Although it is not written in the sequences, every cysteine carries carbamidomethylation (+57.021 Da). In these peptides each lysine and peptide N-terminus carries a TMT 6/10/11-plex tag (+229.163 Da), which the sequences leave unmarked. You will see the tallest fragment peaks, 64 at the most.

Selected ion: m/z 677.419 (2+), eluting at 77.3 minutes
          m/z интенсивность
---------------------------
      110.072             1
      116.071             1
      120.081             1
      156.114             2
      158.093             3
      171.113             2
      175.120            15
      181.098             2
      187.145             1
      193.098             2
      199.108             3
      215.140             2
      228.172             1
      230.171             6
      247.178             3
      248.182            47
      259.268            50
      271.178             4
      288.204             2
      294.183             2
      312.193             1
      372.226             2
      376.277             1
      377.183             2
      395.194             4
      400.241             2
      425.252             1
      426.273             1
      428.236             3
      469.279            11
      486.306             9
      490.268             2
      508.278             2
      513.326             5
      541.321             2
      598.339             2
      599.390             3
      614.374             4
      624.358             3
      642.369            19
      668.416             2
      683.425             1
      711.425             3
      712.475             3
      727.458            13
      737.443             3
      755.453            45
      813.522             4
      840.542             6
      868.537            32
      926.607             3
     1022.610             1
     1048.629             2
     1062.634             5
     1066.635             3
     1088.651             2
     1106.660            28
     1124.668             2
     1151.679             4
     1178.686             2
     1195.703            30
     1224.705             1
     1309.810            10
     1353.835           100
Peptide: Q[-17.0265]SLTLIPTLR [0.75]
Measured neutral mass: 1352.823 Da
Labelled peaks:
- prec, 1353.84
- b5, 755.45
- b6, 868.54
- b4, 642.37
- y1, 175.12
- a5, 727.46
- y4-NH3, 469.28
- y4, 486.31
- a6, 840.54
- cleaved tag, 230.17
- a3, 513.33
- a4, 614.37
- y7, 813.52
- y2-NH3, 271.18
- b8, 1066.64
- b2, 428.24
- y1-NH3, 158.09
- b5-H2O, 737.44
- b4-H2O, 624.36
- y8, 926.61
- y5, 599.39
- y6, 712.48
- b3, 541.32
- prec-H2O++, 668.42
- IPT-H2O internal, 294.18
- y2, 288.20
- a2, 400.24
- b8-H2O, 1048.63
- y3-NH3, 372.23
- IPT internal, 312.19

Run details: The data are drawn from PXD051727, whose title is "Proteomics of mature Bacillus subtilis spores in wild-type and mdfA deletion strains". organism=Bacillus subtilis PY79. The sample: strain: PY79; material: mature spores; extract: high pH reversed-phase peptide fraction; fraction: 8. Protein cleavage by trypsin. These spectra were measured on Orbitrap Fusion.